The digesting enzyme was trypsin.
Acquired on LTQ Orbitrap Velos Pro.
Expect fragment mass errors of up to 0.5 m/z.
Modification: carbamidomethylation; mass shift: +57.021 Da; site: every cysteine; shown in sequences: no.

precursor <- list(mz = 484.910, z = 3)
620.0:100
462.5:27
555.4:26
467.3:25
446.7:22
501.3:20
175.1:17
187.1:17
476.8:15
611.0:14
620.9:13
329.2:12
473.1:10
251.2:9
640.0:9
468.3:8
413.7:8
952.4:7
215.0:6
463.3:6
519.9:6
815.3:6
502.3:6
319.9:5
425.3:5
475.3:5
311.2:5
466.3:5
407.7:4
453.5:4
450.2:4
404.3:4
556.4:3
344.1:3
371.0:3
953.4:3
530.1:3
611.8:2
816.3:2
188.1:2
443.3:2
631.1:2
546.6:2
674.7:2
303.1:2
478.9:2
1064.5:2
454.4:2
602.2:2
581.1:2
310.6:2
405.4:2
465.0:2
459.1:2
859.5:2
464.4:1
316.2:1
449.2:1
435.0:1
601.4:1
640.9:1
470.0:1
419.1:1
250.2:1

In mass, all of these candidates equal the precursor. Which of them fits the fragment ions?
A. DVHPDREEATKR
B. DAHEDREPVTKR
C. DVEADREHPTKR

Answer: C
Matched fragment ions of the b and y series: 10 for A, 8 for B and 17 for C.

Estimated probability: 0.99
Annotated peaks: 175.1 = y1, 404.3 = y3, 501.3 = y4, 251.2 = y4++, 462.5 = y7++, 519.9 = y8++, 555.4 = y9++, 620.0 = y10++, 446.7 = y11+++, 215.0 = b2, 344.1 = b3, 530.1 = b5, 815.3 = b7, 952.4 = b8, 476.8 = b8++, 640.0 = b11++, 611.0 = y10-H2O++, 187.1 = a2, 502.3 = y4 isotope, 816.3 = b7 isotope, 953.4 = b8 isotope